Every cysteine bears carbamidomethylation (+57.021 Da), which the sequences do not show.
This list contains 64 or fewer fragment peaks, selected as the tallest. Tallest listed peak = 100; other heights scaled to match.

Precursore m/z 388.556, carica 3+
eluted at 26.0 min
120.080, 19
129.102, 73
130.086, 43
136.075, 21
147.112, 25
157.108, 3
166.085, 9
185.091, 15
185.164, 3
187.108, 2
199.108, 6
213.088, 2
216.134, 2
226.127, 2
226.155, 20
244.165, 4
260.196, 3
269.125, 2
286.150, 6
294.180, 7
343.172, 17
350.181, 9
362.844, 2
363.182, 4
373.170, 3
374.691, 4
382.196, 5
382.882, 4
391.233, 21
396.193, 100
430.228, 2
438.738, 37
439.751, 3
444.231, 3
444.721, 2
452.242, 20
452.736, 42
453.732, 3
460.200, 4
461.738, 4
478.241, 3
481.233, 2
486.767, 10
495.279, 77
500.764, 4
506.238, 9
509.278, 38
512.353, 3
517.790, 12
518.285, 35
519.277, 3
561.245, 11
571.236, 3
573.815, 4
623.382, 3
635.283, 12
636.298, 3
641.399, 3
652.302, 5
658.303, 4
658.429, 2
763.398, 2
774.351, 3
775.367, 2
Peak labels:
- y1, 147.11
- y2, 260.20
- y5, 658.43
- y7^2, 439.75
- b2, 286.15
- b3, 343.17
- b4, 506.24
- b5, 635.28
- b6^2, 396.19
- b7^2, 452.74
- b8^2, 509.28
- y1-H2O, 129.10
- y1-NH3, 130.09
- y4-NH3, 512.35
- y5-NH3, 641.40
- y8-H2O^2, 495.28
- b2-NH3, 269.13
- b6-NH3, 774.35
- b7-NH3^2, 444.23
- b8-NH3^2, 500.76
- a4, 478.24
- prec-NH3^3, 382.88
- imm Y, 136.08
Possible peptides:
1. REGYERLLK [0.99]
Modifications: none; Molecular formula: C51H86N16O15; Monoisotopic mass: 1162.6459 Da; Explained intensity: 61%; Bonds covered: 7 of 8; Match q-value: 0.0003; Taxon: Homo sapiens; Observed mass: 1162.646 Da; Residues the ladder does not order: R1-E2

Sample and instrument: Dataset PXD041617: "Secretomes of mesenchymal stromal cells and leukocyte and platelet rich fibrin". The sample was taken from Homo sapiens. Experimental condition: material: L-PRF conditioned medium; extract: conditioned medium, 3 kDa ultrafiltration. The proteins had been digested by trypsin. The fragmentation method was HCD, and the measurements were made on LTQ Orbitrap Elite.